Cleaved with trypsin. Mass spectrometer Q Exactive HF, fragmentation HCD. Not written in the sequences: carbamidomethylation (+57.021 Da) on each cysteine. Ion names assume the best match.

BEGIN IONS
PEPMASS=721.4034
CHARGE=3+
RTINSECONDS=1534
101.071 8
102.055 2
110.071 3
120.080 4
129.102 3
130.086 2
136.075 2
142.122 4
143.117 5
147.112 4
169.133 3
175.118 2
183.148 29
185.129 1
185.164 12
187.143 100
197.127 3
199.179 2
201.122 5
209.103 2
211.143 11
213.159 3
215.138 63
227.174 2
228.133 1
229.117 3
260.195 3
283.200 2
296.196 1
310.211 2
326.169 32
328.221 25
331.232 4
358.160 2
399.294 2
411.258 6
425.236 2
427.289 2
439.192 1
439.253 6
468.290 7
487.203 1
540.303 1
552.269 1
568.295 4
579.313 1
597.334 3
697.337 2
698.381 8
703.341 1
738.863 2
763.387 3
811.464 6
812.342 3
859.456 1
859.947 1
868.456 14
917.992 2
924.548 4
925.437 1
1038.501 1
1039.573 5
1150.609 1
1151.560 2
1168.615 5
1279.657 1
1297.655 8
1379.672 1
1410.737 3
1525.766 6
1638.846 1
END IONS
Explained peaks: y1 147.112, y2 260.195, y3 331.232, y4 468.290, y5 597.334, y6 698.381, y7 811.464, y8 924.548, y9 1039.573, y10 1168.615, y11 1297.655, y12 1410.737, y13 1525.766, y13 2+ 763.387, y14 1638.846, y15 2+ 868.456, y16 2+ 917.992, b2 215.138, b3 328.221, b4 427.289, y1-H2O 129.102, y1-NH3 130.086, y10-H2O 1150.609, y11-H2O 1279.657, y15-H2O 2+ 859.456, y15-NH3 2+ 859.947, b2-H2O 197.127, b3-H2O 310.211, a2 187.143, a4 399.294, PI-CO internal 183.148, AL internal 185.129, LV-CO internal 185.164, IL-CO internal 199.179, ID-CO internal 201.122, HA internal 209.103, PI internal 211.143, LV internal 213.159, IL internal 227.174, ID internal 229.117, PID internal 326.169, DIE internal 358.160, VPID internal 425.236, TEHA internal 439.192, PIDI internal 439.253, DIEE internal 487.203, PIDIE internal 568.295, PIDIEE internal 697.337, imm. E 102.055, imm. H 110.071
Putative peptide: TILVPIDIEEDLLTEHALK
Conf.: near certain, 99%
PTMs: none
Chemical formula: C98H164N22O32
Calculated mass: 2161.1882 Da
Mass error: +0.1 ppm
Backbone bonds with an ion: 17 of 18
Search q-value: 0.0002